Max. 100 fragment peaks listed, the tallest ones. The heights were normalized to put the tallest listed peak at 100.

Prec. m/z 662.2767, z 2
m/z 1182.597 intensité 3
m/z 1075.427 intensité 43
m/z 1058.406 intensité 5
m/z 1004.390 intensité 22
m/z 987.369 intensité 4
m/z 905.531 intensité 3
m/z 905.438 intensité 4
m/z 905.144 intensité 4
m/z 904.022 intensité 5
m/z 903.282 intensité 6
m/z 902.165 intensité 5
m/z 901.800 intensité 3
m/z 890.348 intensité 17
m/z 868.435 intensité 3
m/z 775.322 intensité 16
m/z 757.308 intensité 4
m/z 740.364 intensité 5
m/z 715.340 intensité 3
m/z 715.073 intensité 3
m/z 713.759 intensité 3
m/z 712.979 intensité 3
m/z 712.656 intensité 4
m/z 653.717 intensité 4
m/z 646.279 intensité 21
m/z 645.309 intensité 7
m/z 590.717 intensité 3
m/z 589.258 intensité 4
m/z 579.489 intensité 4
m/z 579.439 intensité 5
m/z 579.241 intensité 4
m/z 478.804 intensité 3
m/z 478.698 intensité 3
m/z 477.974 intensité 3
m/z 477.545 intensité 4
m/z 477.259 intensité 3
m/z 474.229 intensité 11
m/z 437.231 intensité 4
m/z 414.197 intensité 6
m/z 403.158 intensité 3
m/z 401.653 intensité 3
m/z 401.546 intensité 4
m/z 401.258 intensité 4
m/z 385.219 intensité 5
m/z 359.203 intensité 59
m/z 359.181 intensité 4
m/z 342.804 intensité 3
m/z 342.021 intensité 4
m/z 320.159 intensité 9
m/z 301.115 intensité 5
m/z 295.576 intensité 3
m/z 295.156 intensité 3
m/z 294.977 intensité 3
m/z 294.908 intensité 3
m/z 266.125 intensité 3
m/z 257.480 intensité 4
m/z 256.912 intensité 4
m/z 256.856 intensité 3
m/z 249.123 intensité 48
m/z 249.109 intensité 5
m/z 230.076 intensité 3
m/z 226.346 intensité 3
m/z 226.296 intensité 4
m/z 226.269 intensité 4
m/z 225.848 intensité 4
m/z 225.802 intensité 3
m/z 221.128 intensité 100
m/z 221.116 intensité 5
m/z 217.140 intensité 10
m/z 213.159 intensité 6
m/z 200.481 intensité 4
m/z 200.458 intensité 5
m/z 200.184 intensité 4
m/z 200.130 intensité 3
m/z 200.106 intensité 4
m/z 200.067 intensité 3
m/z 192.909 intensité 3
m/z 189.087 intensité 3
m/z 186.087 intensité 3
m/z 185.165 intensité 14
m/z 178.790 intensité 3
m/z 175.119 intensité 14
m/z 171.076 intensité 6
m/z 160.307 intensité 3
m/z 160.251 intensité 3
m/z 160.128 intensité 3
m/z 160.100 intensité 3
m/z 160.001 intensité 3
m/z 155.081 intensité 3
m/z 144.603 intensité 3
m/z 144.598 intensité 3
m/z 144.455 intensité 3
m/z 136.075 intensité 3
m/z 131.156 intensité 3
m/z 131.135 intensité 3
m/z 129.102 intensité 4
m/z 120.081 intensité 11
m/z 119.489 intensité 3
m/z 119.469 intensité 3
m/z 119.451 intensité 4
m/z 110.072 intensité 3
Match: TFANDEGDDPSR (confidence 0.99)
PTMs: none | Elemental formula: C53H78N16O24 | Explained intensity: 56% | Cleavages seen: 9 of 11 | Organism: Phaffia rhodozyma | Observed mass: 1322.539 Da | Stretches of unproven order: T1-F2, P10-S11
Labelled peaks: a2 221.128, y3 359.203, b2 249.123, y10 1075.427, y9 1004.390, y6 646.279, y8 890.348, y7 775.322, y1 175.119, y4 474.229, imm. F 120.081, b3 320.159, y10-NH3 1058.406, internal-AND 301.115, y7-H2O 757.308, y5 589.258, y9-NH3 987.369, internal-AN 186.087, internal-ND 230.076

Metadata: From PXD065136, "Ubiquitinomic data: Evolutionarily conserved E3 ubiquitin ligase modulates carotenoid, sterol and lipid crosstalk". Species of origin: Phaffia rhodozyma. Proteins were cut into peptides with trypsin. Fragmentation: HCD; instrument: Q Exactive HF-X.